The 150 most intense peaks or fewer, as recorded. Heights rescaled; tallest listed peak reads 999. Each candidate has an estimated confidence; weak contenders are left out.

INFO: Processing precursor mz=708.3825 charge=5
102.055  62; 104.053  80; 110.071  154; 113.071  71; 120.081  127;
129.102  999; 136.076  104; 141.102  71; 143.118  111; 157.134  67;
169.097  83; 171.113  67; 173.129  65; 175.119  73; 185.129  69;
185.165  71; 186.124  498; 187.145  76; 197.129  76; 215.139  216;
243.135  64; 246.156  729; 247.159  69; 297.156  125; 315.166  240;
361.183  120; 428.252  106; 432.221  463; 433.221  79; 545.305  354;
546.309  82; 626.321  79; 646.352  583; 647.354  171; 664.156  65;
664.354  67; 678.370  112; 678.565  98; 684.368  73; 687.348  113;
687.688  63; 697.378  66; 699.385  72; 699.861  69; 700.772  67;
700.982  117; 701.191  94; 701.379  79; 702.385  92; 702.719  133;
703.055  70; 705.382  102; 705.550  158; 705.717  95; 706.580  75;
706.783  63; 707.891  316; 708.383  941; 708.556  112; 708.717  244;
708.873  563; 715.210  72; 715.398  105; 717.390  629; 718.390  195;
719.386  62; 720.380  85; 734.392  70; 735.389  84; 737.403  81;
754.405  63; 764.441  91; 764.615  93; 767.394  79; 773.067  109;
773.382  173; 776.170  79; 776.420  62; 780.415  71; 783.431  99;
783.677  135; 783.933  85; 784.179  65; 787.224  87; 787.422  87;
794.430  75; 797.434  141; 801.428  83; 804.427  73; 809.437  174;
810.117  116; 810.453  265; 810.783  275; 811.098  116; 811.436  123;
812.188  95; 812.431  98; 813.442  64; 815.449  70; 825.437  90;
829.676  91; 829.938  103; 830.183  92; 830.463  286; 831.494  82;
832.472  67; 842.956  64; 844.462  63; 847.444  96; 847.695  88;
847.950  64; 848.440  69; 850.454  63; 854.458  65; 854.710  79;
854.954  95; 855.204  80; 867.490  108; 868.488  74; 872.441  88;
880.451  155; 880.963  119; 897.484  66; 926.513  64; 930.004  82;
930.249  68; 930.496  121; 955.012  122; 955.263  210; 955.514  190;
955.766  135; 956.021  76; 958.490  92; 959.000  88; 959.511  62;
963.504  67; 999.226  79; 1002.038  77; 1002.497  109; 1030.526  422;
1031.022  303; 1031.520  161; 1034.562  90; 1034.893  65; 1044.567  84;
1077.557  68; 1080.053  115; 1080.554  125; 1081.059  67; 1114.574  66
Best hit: TEKPIQLGLAGLGTVGSGVYETLC[Propionamide]RNHALLEAR
Chance of being right: 0.35
Assigned peaks: precursor^5+ 708.383 | y2 246.156 | y18^2+ 1030.526 | y18^2+ iso1 1031.022 | y18^2+ iso2 1031.520 | y14^2+ 880.451 | imm. H 110.071 | y19^2+ iso1 1080.554 | y19^2+ 1080.053 | y18^3+ 687.348 | y21^3+ 773.067 | b8 867.490 | imm. Y 136.076 | y16^2+ 958.490 | y16^2+ iso1 959.000 | y19^3+ 720.380 | b8 iso1 868.488 | y1 175.119 | y12^2+ 734.392 | y2 iso1 247.159 | b22-H2O^2+ 1077.557 | y19^2+ iso2 1081.059 | b6 697.378 | b8-NH3 850.454 | y18^3+ iso1 687.688 | imm. E 102.055

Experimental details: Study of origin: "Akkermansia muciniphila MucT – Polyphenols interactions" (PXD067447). Sample: Akkermansia muciniphila ATCC BAA-835. Recorded for this sample: strain: MucT (ATCC BAA-835); material: cells; medium: basal medium; treatment: vehicle control; time: 12 h. The enzyme used for digestion was trypsin. MS/MS on Orbitrap Exploris 480, fragmentation by HCD.